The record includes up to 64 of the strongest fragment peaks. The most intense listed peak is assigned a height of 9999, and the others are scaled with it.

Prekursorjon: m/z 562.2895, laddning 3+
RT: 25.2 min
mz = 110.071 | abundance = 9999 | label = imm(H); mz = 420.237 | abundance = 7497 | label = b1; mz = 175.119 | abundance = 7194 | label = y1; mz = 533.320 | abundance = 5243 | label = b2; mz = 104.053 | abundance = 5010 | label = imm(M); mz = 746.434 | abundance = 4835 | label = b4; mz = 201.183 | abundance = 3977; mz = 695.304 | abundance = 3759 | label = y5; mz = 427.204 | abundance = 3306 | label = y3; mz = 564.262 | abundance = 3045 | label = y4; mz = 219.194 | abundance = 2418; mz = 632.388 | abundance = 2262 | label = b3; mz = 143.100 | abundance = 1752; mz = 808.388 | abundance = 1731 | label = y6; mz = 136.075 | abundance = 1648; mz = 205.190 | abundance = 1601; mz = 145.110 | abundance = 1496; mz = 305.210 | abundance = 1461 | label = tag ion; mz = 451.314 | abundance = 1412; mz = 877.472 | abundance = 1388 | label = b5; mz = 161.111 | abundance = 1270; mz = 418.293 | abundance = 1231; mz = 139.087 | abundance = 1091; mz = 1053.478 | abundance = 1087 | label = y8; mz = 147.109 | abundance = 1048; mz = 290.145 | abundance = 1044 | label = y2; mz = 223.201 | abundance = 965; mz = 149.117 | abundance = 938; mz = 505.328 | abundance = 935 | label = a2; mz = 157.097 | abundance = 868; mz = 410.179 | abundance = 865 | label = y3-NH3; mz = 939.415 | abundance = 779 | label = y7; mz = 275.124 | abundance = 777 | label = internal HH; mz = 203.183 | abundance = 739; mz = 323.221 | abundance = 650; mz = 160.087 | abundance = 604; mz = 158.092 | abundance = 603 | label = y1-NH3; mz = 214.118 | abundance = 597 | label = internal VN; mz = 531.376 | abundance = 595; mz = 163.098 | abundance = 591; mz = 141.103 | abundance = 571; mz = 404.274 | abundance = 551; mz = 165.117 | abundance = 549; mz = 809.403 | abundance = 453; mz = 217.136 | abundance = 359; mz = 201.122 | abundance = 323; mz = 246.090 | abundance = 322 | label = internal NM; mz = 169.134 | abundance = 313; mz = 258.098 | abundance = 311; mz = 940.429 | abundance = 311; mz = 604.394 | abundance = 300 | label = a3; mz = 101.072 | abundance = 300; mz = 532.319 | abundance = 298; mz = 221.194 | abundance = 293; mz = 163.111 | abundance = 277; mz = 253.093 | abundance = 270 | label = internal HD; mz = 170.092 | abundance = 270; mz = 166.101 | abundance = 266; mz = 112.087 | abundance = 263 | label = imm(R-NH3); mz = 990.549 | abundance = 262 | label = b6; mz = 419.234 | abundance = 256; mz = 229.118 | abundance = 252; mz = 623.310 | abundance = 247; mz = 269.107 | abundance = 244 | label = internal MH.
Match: (+304.21)-DLVNMLMHHDR, likely, 70% or (+304.21)-DIVNMLMHHDR, unlikely, 30%
The I/L forms fit the peaks equally well.

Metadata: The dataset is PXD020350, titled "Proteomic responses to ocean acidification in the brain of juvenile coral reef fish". Origin (species): Acanthochromis polyacanthus. Sample details: material: whole brain; time: juvenile, 5 weeks old; extract: protein, tryptic peptides, SCX fractionated; mixed channels: control and elevated CO2 (short-term, long-term, inter-generational) for sensitive and tolerant parental phenotypes. The peptides result from digestion with trypsin. Instrument | Q Exactive HF.